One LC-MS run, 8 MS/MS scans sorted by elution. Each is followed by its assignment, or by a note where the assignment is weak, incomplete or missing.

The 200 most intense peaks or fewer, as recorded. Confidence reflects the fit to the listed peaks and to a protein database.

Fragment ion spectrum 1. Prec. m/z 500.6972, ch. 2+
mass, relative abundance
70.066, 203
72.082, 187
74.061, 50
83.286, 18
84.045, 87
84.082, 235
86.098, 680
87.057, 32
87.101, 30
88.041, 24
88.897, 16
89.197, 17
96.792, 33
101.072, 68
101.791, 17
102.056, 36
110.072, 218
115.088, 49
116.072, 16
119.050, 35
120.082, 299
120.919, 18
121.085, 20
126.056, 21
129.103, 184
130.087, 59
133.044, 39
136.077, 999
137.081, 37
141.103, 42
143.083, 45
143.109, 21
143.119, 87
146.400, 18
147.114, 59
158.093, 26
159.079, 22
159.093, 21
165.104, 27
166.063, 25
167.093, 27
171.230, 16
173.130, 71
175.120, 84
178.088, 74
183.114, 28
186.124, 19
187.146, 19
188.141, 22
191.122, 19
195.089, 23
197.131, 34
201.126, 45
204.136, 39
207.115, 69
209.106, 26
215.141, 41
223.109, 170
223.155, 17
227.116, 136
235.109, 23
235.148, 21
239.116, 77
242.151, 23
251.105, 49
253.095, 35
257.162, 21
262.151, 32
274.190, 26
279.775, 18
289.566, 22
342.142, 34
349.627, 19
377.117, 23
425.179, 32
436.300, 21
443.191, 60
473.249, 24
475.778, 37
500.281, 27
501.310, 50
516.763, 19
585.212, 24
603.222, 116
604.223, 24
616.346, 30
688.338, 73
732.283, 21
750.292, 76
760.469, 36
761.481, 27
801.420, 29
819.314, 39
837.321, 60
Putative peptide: YSFC(cam)TDHA
P(correct): 95%
Matched intensity: 41% | Bond coverage: 6 of 7 | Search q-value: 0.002 | Organism: Mus musculus | Stretches of unproven order: H7-A8
Matched peaks: 227.116 = y2 +HA, 342.142 = y3 +D, 443.191 = y4 +T, 603.222 = y5 +C(cam), 750.292 = y6 +F, 837.321 = y7 +S, 251.105 = b2 +YS, 209.106 = y2-H2O, 425.179 = y4-H2O, 585.212 = y5-H2O, 732.283 = y6-H2O, 819.314 = y7-H2O, 223.109 = a2, 377.117 = internal-C(cam)TD, 74.061 = imm T, 88.041 = imm D, 110.072 = imm H, 120.082 = imm F, 133.044 = imm C(cam), 136.077 = imm Y, 121.085 = imm F isotope, 137.081 = imm Y isotope, 604.223 = y5 isotope

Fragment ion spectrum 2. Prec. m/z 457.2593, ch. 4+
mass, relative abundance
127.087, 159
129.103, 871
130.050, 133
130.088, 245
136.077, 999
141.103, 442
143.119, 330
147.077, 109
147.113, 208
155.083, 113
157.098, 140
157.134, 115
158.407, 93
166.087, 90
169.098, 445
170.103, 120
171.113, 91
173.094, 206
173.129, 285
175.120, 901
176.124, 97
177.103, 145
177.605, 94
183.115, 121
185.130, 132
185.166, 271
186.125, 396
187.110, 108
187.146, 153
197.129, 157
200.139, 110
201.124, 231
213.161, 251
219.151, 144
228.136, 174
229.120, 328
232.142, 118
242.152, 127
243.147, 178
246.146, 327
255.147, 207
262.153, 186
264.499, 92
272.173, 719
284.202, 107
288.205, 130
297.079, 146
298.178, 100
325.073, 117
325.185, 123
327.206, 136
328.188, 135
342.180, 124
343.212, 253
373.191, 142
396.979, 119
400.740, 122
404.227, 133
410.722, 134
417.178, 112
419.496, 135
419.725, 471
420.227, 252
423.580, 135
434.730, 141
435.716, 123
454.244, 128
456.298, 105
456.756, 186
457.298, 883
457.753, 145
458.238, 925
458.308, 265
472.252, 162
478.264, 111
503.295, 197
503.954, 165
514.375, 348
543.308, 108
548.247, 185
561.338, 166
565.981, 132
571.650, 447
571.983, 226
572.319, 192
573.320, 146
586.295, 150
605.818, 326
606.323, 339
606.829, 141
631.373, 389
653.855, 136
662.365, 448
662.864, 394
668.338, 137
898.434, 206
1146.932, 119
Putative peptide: (cam)-IGFKLGVRPSQGGEAPR
P(correct): 65%
Next best: IGFK(cam)LGVRPSQGGEAPR (prob. 5%)
The site of the modification is ambiguous.
Matched peaks for the leading candidate: 175.120 = y1 +R, 272.173 = y2 +P, 343.212 = y3 +A, 472.252 = y4 +E, 586.295 = y6 +GG, 898.434 = y9 +PSQ, 605.818 = y12^2+ +GVR, 662.365 = y13^2+ +L, 171.113 = b1 +(cam)-I, 228.136 = b2 +G, 503.295 = b4 +FK, 255.147 = y2-NH3, 454.244 = y4-H2O, 653.855 = y13-NH3^2+, 243.147 = b4-H2O^2+, 143.119 = a1, 200.139 = a2, 176.124 = y1 isotope, 606.323 = y12^2+ isotope, 606.829 = y12^2+ 2nd isotope, 662.864 = y13^2+ isotope

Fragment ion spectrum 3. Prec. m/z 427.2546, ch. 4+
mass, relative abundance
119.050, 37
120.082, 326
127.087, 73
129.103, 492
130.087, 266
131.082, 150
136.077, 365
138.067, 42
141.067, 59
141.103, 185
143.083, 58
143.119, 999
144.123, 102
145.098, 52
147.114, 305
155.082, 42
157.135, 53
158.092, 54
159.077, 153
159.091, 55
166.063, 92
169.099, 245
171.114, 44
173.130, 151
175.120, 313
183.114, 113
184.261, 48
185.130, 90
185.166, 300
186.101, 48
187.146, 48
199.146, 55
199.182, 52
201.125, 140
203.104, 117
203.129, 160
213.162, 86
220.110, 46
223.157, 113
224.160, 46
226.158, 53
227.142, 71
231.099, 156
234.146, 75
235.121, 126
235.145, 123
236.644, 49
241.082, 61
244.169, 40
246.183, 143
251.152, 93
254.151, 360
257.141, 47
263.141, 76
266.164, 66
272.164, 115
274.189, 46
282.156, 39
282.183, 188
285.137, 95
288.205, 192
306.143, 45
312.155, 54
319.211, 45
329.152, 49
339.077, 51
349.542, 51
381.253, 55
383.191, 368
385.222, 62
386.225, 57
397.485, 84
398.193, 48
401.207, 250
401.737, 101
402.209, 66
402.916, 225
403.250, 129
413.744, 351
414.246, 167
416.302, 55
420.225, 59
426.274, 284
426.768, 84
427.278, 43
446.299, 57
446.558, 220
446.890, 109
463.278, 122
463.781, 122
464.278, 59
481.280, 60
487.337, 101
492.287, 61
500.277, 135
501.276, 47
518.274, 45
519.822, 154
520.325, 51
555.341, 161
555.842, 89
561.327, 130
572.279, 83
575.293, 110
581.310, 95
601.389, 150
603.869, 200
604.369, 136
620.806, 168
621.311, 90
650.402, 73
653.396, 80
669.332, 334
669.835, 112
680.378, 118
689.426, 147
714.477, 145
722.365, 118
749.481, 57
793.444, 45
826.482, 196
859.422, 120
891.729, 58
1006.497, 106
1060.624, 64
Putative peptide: (cam)-LTEVPALVHKDTVVK
P(correct): 70%
Matched peaks: 147.114 = y1 +K, 246.183 = y2 +V, 173.130 = y3^2+ +V, 446.299 = y4 +T, 561.327 = y5 +D, 689.426 = y6 +K, 826.482 = y7 +H, 413.744 = y7^2+, 463.278 = y8^2+ +V, 519.822 = y9^2+ +L, 555.341 = y10^2+ +A, 603.869 = y11^2+ +P, 402.916 = y11^3+, 653.396 = y12^2+ +V, 171.114 = b1 +(cam)-L, 272.164 = b2 +T, 401.207 = b3 +E, 500.277 = b4 +V, 129.103 = y1-H2O, 130.087 = y1-NH3, 254.151 = b2-H2O, 383.191 = b3-H2O, 143.119 = a1, 244.169 = a2, 282.183 = internal-PAL, 381.253 = internal-VPAL, 144.123 = a1 isotope, 402.209 = b3 isotope, 403.250 = y11^3+ isotope, 414.246 = y7^2+ isotope, 463.781 = y8^2+ isotope, 501.276 = b4 isotope, 520.325 = y9^2+ isotope, 555.842 = y10^2+ isotope, 604.369 = y11^2+ isotope

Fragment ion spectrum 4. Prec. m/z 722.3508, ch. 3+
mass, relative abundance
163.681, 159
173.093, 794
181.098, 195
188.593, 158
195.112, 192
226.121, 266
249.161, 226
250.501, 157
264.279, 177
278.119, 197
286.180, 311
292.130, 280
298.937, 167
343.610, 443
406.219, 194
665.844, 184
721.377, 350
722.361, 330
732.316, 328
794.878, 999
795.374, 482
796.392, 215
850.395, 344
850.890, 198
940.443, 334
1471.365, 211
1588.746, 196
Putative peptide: TAIYQPQTHPQPAPYGHC(cam)V
P(correct): 90%
Matched intensity: 58% | Bond coverage: 5 of 18 | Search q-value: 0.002 | Organism: Mus musculus | Stretches of unproven order: T1-A2, Y4-Q5, P6-A13, P14-H17, C18-V19
Matched peaks: 278.119 = y2 +C(cam)V, 732.316 = y6, 1588.746 = y14, 794.878 = y14^2+, 940.443 = y16^2+ +YQ, 173.093 = b2 +TA, 286.180 = b3 +I, 850.395 = y15-NH3^2+, 226.121 = internal-QP, 292.130 = internal-YQ, 795.374 = y14^2+ isotope, 850.890 = y15-NH3^2+ isotope

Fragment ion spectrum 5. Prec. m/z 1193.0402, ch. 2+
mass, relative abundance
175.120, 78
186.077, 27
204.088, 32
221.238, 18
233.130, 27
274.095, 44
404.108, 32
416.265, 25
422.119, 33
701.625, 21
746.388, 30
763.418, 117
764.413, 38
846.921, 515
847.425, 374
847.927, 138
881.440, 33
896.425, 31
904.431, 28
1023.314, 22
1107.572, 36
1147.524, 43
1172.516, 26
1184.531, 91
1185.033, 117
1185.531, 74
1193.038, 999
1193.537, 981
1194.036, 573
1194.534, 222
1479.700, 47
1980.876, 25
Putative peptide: C(cam)TC(cam)VGN(deam)GRGEWAC(cam)IPYSQLR
P(correct): 90%
Matched intensity: 92% | Bond coverage: 8 of 19 | Organism: Mus musculus | Stretches of unproven order: C1-C3, V4-G5, G7-R8, G9-W11, A12-I14, P15-S17, Q18-L19
Matched peaks: 175.120 = y1 +R, 416.265 = y3 +QL, 763.418 = y6 +PYS, 1107.572 = y9 +AC(cam)I, 1479.700 = y12 +GEW, 846.921 = y14^2+ +GR, 904.431 = y15^2+ +N(deam), 422.119 = b3 +C(cam)TC(cam), 746.388 = y6-NH3, 404.108 = b3-H2O, 1184.531 = precursor-NH3^2+, 1193.038 = precursor^2+, 847.425 = y14^2+ isotope, 847.927 = y14^2+ 2nd isotope, 1185.033 = precursor-NH3^2+ isotope, 1185.531 = precursor-NH3^2+ 2nd isotope, 1193.537 = precursor^2+ isotope, 1194.036 = precursor^2+ 2nd isotope, 1194.534 = precursor^2+ 3rd isotope

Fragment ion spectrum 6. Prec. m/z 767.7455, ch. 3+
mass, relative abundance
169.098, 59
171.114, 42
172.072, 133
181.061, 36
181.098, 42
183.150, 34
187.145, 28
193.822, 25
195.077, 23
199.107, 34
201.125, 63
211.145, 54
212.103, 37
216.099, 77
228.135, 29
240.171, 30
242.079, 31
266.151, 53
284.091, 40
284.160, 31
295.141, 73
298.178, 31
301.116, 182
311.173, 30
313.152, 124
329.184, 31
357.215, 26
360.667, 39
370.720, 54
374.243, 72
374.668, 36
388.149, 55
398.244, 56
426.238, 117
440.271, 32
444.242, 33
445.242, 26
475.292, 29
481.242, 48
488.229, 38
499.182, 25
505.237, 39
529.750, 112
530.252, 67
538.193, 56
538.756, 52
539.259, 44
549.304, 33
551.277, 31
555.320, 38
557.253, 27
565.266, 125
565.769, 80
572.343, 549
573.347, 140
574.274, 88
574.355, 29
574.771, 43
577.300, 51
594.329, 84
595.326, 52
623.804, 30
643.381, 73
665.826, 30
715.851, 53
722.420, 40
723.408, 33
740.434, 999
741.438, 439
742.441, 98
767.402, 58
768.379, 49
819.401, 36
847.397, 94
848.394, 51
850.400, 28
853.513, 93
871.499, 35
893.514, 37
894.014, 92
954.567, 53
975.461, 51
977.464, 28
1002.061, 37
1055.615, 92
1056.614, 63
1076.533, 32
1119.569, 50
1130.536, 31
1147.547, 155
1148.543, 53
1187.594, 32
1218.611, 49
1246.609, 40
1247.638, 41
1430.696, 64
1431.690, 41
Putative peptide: no reliable match

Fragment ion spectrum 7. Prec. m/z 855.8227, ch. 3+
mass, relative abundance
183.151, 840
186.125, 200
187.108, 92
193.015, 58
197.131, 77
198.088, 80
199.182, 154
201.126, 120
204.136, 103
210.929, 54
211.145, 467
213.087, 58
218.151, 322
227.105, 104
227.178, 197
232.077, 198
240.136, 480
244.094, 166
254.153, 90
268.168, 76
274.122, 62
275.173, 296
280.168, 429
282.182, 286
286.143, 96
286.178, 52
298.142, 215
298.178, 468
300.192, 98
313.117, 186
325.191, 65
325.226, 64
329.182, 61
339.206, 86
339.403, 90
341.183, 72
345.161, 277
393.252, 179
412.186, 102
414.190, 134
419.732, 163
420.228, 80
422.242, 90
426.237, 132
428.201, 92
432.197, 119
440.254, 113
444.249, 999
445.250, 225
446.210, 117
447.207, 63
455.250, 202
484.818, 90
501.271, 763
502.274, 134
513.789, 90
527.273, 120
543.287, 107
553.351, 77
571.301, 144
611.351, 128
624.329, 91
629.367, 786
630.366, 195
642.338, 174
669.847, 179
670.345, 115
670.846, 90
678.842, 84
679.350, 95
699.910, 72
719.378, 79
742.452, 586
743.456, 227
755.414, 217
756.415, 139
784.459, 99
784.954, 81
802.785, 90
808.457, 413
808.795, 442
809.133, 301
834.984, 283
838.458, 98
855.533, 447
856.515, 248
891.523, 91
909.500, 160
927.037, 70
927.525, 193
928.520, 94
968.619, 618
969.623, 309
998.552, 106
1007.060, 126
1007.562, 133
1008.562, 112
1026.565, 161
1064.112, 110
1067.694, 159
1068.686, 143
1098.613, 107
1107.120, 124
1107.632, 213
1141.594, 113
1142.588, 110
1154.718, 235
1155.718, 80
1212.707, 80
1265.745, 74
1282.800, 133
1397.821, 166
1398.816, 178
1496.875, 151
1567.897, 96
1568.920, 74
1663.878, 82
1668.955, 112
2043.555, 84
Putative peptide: AAPLSLC(cam)ALTAVDQSVLLLK(cam)PEAK
P(correct): 45%
Next best: AAPLSLC(cam)ALTAVDQSVLLLKPEAK(cam) (prob. 30%)
The site of the modification is ambiguous.
Matched peaks for the leading candidate: 218.151 = y2 +AK, 444.249 = y4 +PE, 629.367 = y5 +K(cam), 742.452 = y6 +L, 968.619 = y8 +LL, 484.818 = y8^2+, 1067.694 = y9 +V, 1154.718 = y10 +S, 1282.800 = y11 +Q, 1397.821 = y12 +D, 1496.875 = y13 +V, 1567.897 = y14 +A, 784.459 = y14^2+, 1668.955 = y15 +T, 834.984 = y15^2+, 891.523 = y16^2+ +L, 927.037 = y17^2+ +A, 1007.060 = y18^2+ +C(cam), 1107.120 = y20^2+ +SL, 808.457 = y22^3+ +PL, 240.136 = b3 +AAP, 440.254 = b5 +LS, 998.552 = b10, 201.126 = y2-NH3, 329.182 = y3-H2O, 426.237 = y4-H2O, 611.351 = y5-H2O, 1265.745 = y11-NH3, 1098.613 = y20-NH3^2+, 422.242 = b5-H2O, 268.168 = internal-ALT-H2O, 280.168 = internal-PLS-H2O, 282.182 = internal-APL, 286.143 = internal-AVD, 286.178 = internal-ALT, 298.142 = internal-PEA, 298.178 = internal-PLS, 300.192 = internal-SVL, 345.161 = internal-LC(cam)A, 446.210 = internal-C(cam)ALT, 445.250 = y4 isotope, 630.366 = y5 isotope, 743.456 = y6 isotope, 784.954 = y14^2+ isotope, 808.795 = y22^3+ isotope, 809.133 = y22^3+ 2nd isotope, 969.623 = y8 isotope, 1007.562 = y18^2+ isotope, 1155.718 = y10 isotope, 1398.816 = y12 isotope

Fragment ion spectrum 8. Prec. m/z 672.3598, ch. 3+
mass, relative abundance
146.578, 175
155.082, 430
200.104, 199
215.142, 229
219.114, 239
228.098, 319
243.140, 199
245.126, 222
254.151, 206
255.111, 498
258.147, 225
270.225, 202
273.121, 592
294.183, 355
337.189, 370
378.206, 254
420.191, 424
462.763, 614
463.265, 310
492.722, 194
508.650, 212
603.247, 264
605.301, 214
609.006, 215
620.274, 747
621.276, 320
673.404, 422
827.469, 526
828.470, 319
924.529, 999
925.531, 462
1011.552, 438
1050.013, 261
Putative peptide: (cam)-NTFAEITGLSPGVTYLFK
P(correct): 40%
Matched peaks: 294.183 = y2 +FK, 827.469 = y7, 924.529 = y8 +P, 462.763 = y8^2+, 1011.552 = y9 +S, 273.121 = b2 +(cam)-NT, 420.191 = b3 +F, 620.274 = b5 +AE, 255.111 = b2-H2O, 603.247 = b5-NH3, 245.126 = a2, 155.082 = internal-PG, 215.142 = internal-IT, 219.114 = internal-FA, 254.151 = internal-PGV, 258.147 = internal-GLS, 378.206 = internal-TYL, 463.265 = y8^2+ isotope, 621.276 = b5 isotope, 828.470 = y7 isotope, 925.531 = y8 isotope

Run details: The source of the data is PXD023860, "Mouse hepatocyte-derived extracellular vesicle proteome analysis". The sample under study is from Mus musculus. Sample details: strain: AML12; material: extracellular vesicles from hepatocyte conditioned medium; genotype: wild type; medium: serum-free medium; time: 48 h conditioning; extract: ultracentrifugation EV pellet. Enzymatic digestion was performed using trypsin. The measurements were made on Q Exactive.